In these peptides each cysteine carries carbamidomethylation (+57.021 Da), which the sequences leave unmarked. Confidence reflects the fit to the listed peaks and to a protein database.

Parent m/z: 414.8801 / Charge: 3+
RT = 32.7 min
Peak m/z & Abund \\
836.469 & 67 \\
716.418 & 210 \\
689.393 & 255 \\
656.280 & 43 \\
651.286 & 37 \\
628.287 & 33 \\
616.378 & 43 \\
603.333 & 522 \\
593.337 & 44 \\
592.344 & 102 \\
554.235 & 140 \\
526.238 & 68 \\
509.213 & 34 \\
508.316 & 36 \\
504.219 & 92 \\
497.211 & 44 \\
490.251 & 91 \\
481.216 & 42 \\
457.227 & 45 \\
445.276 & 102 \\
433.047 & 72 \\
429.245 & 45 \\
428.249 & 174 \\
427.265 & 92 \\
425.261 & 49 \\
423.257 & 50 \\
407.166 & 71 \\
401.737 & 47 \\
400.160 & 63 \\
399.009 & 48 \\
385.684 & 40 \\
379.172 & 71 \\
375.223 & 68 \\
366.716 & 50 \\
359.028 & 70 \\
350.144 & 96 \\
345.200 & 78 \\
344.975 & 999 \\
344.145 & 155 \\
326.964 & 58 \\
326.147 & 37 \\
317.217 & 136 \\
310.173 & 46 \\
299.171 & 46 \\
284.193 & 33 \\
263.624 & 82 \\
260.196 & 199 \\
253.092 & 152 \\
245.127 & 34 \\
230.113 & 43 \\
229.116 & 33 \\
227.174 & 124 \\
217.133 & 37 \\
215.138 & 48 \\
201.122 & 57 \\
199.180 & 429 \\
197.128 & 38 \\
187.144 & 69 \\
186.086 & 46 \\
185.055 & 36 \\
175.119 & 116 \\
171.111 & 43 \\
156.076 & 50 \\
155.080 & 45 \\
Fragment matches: y2 = 260.196 | y3 = 317.217 | y4 = 445.276 | y5 = 592.344 | y6 = 689.393 | y6++ = 345.200 | y7 = 836.469 | b2 = 155.080 | b4 = 407.166 | b5 = 554.235 | b6 = 651.286 | b6++ = 326.147 | y4-H2O = 427.265 | y4-NH3 = 428.249 | a4 = 379.172 | a5 = 526.238 | int(QGI) = 299.171 | int(PDH) = 350.144 | int(DHF) = 400.160 | int(PDHF) = 497.211
ID: GPDHFPFQGIK [99%]
Formula: C59H83N15O15
Calculated mass: 1241.6193 Da
Intensity explained: 30%
Bonds covered: 7 of 10
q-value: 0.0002

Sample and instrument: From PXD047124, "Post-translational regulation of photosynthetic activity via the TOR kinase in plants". The sample was prepared from Nicotiana benthamiana. Sample details: material: leaf; treatment: biotin labelling; time: 30 min; extract: streptavidin enrichment of biotinylated proteins. The sample was digested using trypsin. MS2 spectra: HCD, acquired on Q Exactive.